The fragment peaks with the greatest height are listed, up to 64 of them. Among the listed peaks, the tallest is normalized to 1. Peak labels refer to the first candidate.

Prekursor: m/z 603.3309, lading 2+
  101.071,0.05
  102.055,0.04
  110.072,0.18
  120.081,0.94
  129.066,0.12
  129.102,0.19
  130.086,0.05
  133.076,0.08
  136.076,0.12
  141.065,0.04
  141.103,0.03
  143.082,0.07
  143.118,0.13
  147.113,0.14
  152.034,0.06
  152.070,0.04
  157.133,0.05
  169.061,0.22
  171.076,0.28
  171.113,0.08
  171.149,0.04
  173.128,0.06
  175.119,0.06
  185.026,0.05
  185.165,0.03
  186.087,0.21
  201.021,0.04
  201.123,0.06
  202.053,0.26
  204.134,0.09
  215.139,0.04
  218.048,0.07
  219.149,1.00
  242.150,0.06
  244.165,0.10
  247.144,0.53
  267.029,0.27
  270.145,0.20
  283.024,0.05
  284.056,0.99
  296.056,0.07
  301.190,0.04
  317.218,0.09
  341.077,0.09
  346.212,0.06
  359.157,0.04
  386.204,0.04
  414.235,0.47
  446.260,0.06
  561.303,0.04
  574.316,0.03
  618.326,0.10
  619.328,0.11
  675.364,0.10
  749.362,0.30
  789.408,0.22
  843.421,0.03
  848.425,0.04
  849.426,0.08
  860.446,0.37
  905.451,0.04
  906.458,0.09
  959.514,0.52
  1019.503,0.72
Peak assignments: imm Q (101.071); imm E (102.055); imm F (120.081); y1-18 (129.102); y1-17 (130.086); y1 (147.113); y2 (204.134); a2 (219.149); b2 (247.144); y3 (317.218); b3 (346.212); internal TQE (359.157); y7-18^2+ (386.204); y4 (446.260); y5 (574.316); y6 (675.364); y7 (789.408); y8-17 (843.421); y8 (860.446); y9 (959.514)
First choice: FVVANTQELGK
Assignment confidence: 0.99
Elemental formula: C54H88N14O17
Calculated monoisotopic mass: 1204.6452 Da
Residues whose order the peaks leave open: F1-V2

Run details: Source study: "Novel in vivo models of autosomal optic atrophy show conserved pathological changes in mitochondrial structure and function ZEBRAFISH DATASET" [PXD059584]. The sample under study is from Danio rerio. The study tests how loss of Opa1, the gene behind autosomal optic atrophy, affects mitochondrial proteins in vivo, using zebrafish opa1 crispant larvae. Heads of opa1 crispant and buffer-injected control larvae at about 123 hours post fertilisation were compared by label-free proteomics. Recorded for this sample: material: larval heads. enzyme=trypsin. Instrument used: Q Exactive. Charge deconvolution was applied to those fragments whose charge was readable.